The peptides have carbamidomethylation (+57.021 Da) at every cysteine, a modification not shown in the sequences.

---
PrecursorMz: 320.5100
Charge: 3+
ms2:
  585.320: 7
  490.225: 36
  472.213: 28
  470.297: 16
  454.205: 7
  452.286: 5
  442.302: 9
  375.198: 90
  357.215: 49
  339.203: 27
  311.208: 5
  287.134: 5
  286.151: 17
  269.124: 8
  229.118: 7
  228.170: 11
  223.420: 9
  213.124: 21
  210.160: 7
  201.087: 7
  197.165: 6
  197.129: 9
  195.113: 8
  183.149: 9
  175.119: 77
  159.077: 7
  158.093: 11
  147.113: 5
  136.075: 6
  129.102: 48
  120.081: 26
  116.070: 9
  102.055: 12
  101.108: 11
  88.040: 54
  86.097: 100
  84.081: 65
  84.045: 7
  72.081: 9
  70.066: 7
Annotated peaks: y1 +R (175.12), y3 +AE (375.20), y4 +D (490.23), b2 +KV (228.17), b3 +E (357.22), b4 +L (470.30), b5 +D (585.32), y1-NH3 (158.09), y2-H2O (286.15), y2-NH3 (287.13), y4-H2O (472.21), b2-H2O (210.16), b3-H2O (339.20), b4-H2O (452.29), a1 (101.11), a4 (442.30), internal-AE (201.09), internal-VE (229.12), V immonium (72.08), E-H2O immonium (84.05), K-NH3 immonium (84.08), L/I immonium (86.10), D immonium (88.04), E immonium (102.06)
Shortlist:
  KVELDAER | 99%
Chemical formula: C40H70N12O15
Calculated monoisotopic mass: 958.5084 Da
Precursor error: -0.2 ppm
Bonds covered: 5 of 7
Neutral mass: 958.508 Da
Order taken from the database: K1-V2, A6-E7

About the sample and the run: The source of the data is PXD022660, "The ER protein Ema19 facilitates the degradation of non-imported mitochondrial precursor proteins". Organisms in this study: Chlamydomonas reinhardtii and Saccharomyces cerevisiae. Recorded for this sample: material: cell lysate; medium: full medium with 2% glucose; extract: GFP-Trap co-immunoprecipitation, on-bead tryptic digest. Proteins were digested with trypsin. What were the spectra measured on? Q Exactive HF. The software merged each recognised isotope cluster into one peak at charge 1.